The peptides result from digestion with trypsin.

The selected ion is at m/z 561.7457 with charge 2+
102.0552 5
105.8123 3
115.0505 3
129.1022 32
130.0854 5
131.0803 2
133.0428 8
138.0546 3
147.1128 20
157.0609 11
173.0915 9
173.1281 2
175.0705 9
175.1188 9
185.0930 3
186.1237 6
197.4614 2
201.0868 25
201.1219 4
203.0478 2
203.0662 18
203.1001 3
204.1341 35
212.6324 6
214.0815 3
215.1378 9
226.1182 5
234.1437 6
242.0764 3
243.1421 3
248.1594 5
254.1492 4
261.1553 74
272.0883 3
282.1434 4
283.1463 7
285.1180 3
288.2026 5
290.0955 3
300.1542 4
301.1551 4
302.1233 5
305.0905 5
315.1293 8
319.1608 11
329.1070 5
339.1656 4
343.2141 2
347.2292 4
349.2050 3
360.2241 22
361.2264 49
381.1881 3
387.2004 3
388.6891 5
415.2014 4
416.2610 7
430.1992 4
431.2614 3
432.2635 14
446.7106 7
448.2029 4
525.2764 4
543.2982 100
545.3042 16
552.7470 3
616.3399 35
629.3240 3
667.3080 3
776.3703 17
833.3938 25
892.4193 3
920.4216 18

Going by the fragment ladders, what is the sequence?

For precursor m/z 561.7457 and charge 2+: neutral mass 1121.477 Da.

With water plus a proton (19.018) as the starting point, the y ladder from the C-terminus reads:
y1 175.1188: +156.1010 = R
y2 288.2026: +113.0838 = L/I
y3 416.2610: +128.0584 = Q
y4 545.3042: +129.0432 = E
y5 616.3399: +71.0357 = A
y6 776.3703: +160.0304 = C(+57.02)
y7 833.3938: +57.0235 = G
y8 920.4216: +87.0278 = S
Intact peptide (MH+) less the final y ion: 202.06 = a gap, perhaps A + M, or D + S

b ladder as read from the N-terminus, with a proton (1.007) as the base:
b2 203.0662: +202.0589 = a gap, perhaps A + M, or D + S
b3 290.0955: +87.0293 = S

That gives <gap 202.0589>SGC[Carbamidomethyl]AEQLR; these steps do not settle the rest. Leu and Ile weigh the same, so both are written L.

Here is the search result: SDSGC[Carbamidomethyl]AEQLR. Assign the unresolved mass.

SD accounts for the 202.0589 gap (calc. 202.059).
Peptide mass: 1121.477 Da (calculated).

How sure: high
Matched peaks: E immonium = 102.0552, C(cam) immonium = 133.0428, a2 = 175.0705, y1 = 175.1188, b2 = 203.0662, b3-H2O = 272.0883, y2 = 288.2026, b3 = 290.0955, internal SGC[Carbamidomethyl] = 305.0905, b4-H2O = 329.1070, y6(2+) = 388.6891, y3 = 416.2610, y4 = 545.3042, y5 = 616.3399, y6 = 776.3703, y7 = 833.3938, y8 = 920.4216